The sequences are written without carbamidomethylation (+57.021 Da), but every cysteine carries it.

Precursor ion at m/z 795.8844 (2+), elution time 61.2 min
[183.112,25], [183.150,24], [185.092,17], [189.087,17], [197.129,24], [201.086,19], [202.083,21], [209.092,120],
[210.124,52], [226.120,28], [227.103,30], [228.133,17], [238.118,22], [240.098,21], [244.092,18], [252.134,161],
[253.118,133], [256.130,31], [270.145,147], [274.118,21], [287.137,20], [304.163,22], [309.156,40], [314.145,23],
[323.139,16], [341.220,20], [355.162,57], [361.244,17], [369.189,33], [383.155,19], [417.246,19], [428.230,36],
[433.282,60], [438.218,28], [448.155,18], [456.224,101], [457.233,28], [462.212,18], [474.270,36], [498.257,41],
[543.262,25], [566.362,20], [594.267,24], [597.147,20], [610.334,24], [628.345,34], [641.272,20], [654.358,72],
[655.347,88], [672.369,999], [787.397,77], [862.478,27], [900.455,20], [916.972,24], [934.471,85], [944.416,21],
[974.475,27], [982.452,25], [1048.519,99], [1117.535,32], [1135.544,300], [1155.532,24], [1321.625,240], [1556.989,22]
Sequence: (+26.02)-DKWSNFDPTGLER
Match confidence: likely, 80%
Runners-up: other (long shot, 20%)
Observed mass: 1589.754 Da
Interpreted peaks:
- internal SN, 202.08
- internal PTG-H2O, 238.12
- b2-H2O, 252.13
- b2-NH3, 253.12
- internal PTG, 256.13
- b2, 270.15
- internal WS, 274.12
- y2-NH3, 287.14
- y2, 304.16
- y3, 417.25
- a3, 428.23
- b3-H2O, 438.22
- b3, 456.22
- y4, 474.27
- internal PTGLE, 498.26
- b4, 543.26
- y6-H2O, 654.36
- y6-NH3, 655.35
- y6, 672.37
- y7, 787.40
- y8, 934.47
- y9, 1048.52
- y10-H2O, 1117.54
- y10, 1135.54
- y11, 1321.63

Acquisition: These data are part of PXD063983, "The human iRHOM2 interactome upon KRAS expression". The sample originates from Homo sapiens. Experimental condition: material: cells (anti-HA immunoprecipitate); genotype: HA-iRhom2 wild type; treatment: KRAS G12V expression; medium: DMEM high glucose with 10% FBS; extract: anti-HA pull-down, on-bead tryptic digest. Proteins were subjected to digestion with trypsin. Recorded with HCD fragmentation (instrument: Q Exactive).